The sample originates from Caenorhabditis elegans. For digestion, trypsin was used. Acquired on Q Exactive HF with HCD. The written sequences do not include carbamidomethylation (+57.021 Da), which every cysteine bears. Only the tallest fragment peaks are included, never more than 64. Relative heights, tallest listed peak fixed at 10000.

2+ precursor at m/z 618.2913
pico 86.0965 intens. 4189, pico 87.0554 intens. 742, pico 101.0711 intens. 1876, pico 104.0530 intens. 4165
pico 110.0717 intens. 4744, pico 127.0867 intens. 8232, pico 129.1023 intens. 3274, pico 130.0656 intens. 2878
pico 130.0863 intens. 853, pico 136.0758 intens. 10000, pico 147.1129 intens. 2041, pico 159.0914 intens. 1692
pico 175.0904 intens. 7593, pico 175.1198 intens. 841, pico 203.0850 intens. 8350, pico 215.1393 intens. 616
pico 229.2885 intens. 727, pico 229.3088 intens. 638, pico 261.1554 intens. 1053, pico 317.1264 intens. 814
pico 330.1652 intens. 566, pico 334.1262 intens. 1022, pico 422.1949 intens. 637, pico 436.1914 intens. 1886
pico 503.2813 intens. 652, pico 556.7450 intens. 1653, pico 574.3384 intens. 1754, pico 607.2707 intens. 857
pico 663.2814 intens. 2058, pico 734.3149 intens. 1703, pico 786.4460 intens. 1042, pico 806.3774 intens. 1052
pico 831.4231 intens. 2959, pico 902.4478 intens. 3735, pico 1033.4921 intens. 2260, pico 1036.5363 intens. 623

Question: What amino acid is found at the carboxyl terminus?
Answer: Lysine, symbol K.

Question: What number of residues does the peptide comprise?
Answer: The peptide is 11 residues long.

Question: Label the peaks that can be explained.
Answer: Imm-L/I at 86.0965, Imm-N at 87.0554, Imm-M at 104.0530, y1-H2O at 129.1023, y1-NH3 at 130.0863, y1 at 147.1129, a2 at 175.0904, b2 at 203.0850, y2 at 261.1554, internal MAN at 317.1264, b3 at 334.1262, y4 at 503.2813, y7 at 831.4231, y8 at 902.4478, y9 at 1033.4921

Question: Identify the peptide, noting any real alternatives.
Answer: AMMANVDELNK (secure)

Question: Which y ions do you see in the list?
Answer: y1, y2, y4, y7, y8 and y9.

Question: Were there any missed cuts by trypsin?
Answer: No missed sites.

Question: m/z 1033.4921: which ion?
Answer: At m/z 1033.4921: y9, corresponding to the last 9 residues (MANVDELNK), charge 1+.

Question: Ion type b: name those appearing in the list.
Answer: b2 and b3.